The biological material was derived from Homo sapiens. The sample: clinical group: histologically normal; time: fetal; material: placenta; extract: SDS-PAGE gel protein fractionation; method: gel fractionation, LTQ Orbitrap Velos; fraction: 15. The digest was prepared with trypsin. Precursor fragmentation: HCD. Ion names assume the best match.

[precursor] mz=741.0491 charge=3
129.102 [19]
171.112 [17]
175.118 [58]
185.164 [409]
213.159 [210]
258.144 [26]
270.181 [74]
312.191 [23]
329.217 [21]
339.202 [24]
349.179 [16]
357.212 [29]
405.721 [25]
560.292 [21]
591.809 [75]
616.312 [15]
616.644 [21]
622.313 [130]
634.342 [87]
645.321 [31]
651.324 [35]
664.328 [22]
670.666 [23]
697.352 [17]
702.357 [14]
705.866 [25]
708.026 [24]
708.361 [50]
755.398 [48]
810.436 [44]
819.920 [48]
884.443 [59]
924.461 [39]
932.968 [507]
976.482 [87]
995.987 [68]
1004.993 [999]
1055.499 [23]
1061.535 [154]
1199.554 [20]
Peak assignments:
m/z 171.11: int(LG)
m/z 175.12: y1
m/z 185.16: a2
m/z 213.16: b2
m/z 258.14: int(LGS)
m/z 270.18: b3
m/z 329.22: a4
m/z 339.20: b4-H2O
m/z 349.18: y5^2+
m/z 357.21: b4
m/z 405.72: y6^2+
m/z 560.29: y4
m/z 591.81: y9^2+
m/z 651.32: y16^3+
m/z 697.35: y5
m/z 705.87: y11^2+
m/z 708.03: y18^3+
m/z 708.36: y18^3+ 13C
m/z 755.40: y12^2+
m/z 810.44: y6
m/z 819.92: y13^2+
m/z 884.44: y14^2+
m/z 924.46: y15-NH3^2+
m/z 932.97: y15^2+
m/z 976.48: y16^2+
m/z 995.99: y17-H2O^2+
m/z 1004.99: y17^2+
m/z 1061.54: y18^2+
ID: VLGSPEEVLDRTDIHTFHR (0.99)
Modified residues: none
Elemental formula: C97H153N29O31
Precursor mass error: -1.5 ppm
Share of listed intensity explained: 88%
Protein: 17-beta-hydroxysteroid dehydrogenase type 1 (HSD17B1, P14061)
Protein positions: 197-215
Species: Homo sapiens